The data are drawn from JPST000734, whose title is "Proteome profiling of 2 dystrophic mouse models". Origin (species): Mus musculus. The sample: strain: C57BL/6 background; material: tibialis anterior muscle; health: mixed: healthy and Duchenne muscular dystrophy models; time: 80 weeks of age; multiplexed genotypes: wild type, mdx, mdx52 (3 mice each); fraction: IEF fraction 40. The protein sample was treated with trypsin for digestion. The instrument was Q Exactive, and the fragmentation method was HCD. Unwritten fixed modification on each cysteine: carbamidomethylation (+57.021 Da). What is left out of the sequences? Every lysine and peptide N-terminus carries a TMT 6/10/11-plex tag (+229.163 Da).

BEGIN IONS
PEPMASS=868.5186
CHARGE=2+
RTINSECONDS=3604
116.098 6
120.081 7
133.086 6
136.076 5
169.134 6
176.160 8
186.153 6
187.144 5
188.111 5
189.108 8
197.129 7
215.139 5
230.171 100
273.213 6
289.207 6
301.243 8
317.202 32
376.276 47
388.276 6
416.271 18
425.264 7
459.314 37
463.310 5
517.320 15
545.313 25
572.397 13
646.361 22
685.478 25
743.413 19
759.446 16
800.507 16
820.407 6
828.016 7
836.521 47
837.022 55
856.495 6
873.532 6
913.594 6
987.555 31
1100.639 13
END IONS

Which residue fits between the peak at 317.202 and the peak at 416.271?
It works out to 99.069, which fits valine (V) (residue mass 99.068).

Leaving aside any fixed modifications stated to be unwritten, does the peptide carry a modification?
Yes, it bears oxidation on M10.

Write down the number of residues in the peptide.
Its length is 11 residues.

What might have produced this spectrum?
SVETLLDLIM[Oxidation]K 0.99

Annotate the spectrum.
230.171 -> whole tag; 837.022 -> precursor-CH4SO²⁺ isotope; 376.276 -> y1; 836.521 -> precursor-CH4SO²⁺; 459.314 -> y2-CH4SO; 317.202 -> b1; 987.555 -> b7; 685.478 -> y4-CH4SO; 545.313 -> b3; 646.361 -> b4; 416.271 -> b2; 800.507 -> y5-CH4SO; 759.446 -> b5; 517.320 -> a3; 572.397 -> y3-CH4SO; 1100.639 -> b8; 388.276 -> a2; 913.594 -> y6-CH4SO; 289.207 -> a1

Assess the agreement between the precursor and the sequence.
Calc. m/z 868.5176, error +1.1 ppm.